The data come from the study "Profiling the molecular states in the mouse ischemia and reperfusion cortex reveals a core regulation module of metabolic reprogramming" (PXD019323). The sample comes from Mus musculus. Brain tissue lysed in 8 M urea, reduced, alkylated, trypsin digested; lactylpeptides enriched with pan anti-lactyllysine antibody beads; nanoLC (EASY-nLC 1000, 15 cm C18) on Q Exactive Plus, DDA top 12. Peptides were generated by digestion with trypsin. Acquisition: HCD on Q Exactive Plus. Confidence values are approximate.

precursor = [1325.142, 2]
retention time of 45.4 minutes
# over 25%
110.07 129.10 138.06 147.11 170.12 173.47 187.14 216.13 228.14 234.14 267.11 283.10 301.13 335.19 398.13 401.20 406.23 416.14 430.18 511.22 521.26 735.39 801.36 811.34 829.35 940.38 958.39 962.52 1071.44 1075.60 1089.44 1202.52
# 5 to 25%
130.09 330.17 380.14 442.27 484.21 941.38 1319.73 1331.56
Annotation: y1 = 147.11 | y2 = 234.14 | y3 = 335.19 | y4 = 406.23 | y5 = 521.26 | y6 = 735.39 | y8 = 962.52 | y9 = 1075.60 | b4 = 416.14 | b7 = 829.35 | b8 = 958.39 | b9 = 1089.44 | b10 = 1202.52 | b11 = 1331.56 | y1-H2O = 129.10 | y1-NH3 = 130.09 | y2-H2O = 216.13 | b3-H2O = 283.10 | b4-H2O = 398.13 | b7-H2O = 811.34 | b8-H2O = 940.38 | b8-NH3 = 941.38 | b9-H2O = 1071.44 | a7 = 801.36 | int. IN = 228.14 | int. HE = 267.11 | int. YH = 301.13 | int. K[+86.0368]D = 330.17 | int. K[+86.0368]DA = 401.20 | int. YHE = 430.18 | imm(H) = 110.07
Match: EGNDLYHEMIESGVINLK[+86.0368]DATSK
Match confidence: fairly confident
Formula: C113H181N29O42S
Monoisotopic mass: 2648.2640 Da
Matched intensity: 81%
Backbone bonds with an ion: 14 of 22
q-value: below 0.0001
Protein: ATP synthase F(1) complex catalytic subunit beta, mitochondrial (Atp5f1b, P56480)